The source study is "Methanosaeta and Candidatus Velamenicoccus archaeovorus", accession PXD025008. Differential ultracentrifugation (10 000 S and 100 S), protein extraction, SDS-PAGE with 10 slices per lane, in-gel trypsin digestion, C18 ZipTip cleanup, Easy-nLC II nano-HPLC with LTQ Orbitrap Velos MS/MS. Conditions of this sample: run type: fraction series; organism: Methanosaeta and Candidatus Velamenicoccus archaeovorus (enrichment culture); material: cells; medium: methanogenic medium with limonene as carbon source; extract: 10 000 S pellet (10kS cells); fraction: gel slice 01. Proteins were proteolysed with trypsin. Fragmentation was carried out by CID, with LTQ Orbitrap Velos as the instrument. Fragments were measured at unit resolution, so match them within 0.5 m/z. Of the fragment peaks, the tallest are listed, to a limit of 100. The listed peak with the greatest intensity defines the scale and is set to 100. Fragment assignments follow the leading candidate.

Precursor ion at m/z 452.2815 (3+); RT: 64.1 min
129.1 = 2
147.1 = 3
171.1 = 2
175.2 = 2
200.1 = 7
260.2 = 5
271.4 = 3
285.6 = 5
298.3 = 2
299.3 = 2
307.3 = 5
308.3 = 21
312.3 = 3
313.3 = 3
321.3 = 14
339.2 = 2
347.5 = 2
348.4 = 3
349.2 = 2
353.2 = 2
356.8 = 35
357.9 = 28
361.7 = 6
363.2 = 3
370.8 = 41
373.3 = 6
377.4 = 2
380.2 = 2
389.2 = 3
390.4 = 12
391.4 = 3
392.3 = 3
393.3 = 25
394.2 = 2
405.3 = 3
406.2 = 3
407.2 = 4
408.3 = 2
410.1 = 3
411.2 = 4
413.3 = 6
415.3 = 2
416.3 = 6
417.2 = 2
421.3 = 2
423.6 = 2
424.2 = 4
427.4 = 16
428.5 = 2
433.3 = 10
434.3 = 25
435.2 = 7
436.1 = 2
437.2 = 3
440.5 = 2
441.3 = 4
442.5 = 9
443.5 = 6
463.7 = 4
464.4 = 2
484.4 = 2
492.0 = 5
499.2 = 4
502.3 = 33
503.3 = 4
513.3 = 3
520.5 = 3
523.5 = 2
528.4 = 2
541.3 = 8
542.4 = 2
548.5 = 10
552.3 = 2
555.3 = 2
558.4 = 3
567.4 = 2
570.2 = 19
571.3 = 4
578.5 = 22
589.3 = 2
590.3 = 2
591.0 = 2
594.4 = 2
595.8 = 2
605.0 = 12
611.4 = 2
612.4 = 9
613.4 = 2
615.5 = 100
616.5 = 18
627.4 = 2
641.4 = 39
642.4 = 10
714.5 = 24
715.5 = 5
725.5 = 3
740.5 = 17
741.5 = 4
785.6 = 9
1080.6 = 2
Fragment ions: y1-H2O 129.1, y1 147.1, b2 200.1, y2 260.2, y5(2+) 308.3, b7(2+) 321.3, b8(2+) 370.8, y3 373.3, y7(2+) 393.3, a5 413.3, b9(2+) 427.4, b5 441.3, b10(2+) 492.0, y4 502.3, y4 isotope 503.3, b11(2+) 548.5, b6-H2O 552.3, b6 570.2, b6 isotope 571.3, y11(2+) 578.5, b12(2+) 605.0, y5 615.5, y5 isotope 616.5, b7 641.4, y6 714.5, y6 isotope 715.5, b8 740.5, b8 isotope 741.5, y7 785.6
Sequence: AKIGAEAVLELLK (almost certain, 99%)
PTMs: none; Theoretical neutral mass: 1353.8232 Da; Precursor mass error: -0.4 ppm; Backbone bonds with an ion: 9 of 12; Stretches of unproven order: A1-K2, I3-A5